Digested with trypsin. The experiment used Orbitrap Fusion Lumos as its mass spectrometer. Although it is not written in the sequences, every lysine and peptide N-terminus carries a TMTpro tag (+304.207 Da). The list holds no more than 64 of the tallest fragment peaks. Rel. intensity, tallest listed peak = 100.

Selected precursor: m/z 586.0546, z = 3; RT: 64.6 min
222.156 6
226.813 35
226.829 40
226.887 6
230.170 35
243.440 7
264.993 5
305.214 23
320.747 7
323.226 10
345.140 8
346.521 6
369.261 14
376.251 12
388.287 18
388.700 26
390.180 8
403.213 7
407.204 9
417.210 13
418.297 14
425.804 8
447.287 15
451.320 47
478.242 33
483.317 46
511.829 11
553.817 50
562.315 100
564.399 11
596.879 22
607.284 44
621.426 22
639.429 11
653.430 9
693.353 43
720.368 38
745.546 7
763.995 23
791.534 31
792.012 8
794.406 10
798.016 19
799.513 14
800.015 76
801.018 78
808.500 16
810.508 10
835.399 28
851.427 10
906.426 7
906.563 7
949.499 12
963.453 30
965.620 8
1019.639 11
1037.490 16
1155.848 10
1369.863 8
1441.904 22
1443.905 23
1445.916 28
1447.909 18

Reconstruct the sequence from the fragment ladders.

At charge 3+, a precursor m/z of 586.0546 gives a neutral mass of 1755.142 Da.

y ions: C-terminus first, starting mass water plus a proton (19.018):
y1 451.320: +432.302 = K(+304.21)
y2 564.399: +113.079 = L/I
y3 621.426: +57.027 = G
y5 791.534: +170.108 = a mass that would fit A + V, or G + L/I
y6 906.563: +115.029 = D
y7 1019.639: +113.076 = L/I
How far from the last y ion to MH+? 736.51 = K(+304.21) with the terminal +304.21

Sequence with mass gaps: KLD[170.108 Da]GLK. Read L as L or I.

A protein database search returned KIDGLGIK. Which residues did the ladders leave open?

- GL: calculated 170.106, observed 170.108
Whole peptide: calculated 1755.144 Da, measured 1755.142.

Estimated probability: 0.99
Fragment matches: 305.21 whole tag, 369.26 b1++, 425.80 b2++, 451.32 y1+, 483.32 b3++, 511.83 b4++, 564.40 y2+, 596.88 b6++, 621.43 y3+, 653.43 b7++, 791.53 y5+, 906.56 y6+, 965.62 b3+, 1019.64 y7+
Probable second peptide in the scan: AADMTGADIEAMTR [z=3] - 407.20 y3+, 447.29 b2+, 478.24 y4+, 562.32 b3+, 607.28 y5+, 693.35 b4+, 720.37 y6+, 794.41 b5+, 835.40 y7+, 851.43 b6+, 963.45 y9+, 1037.49 b8+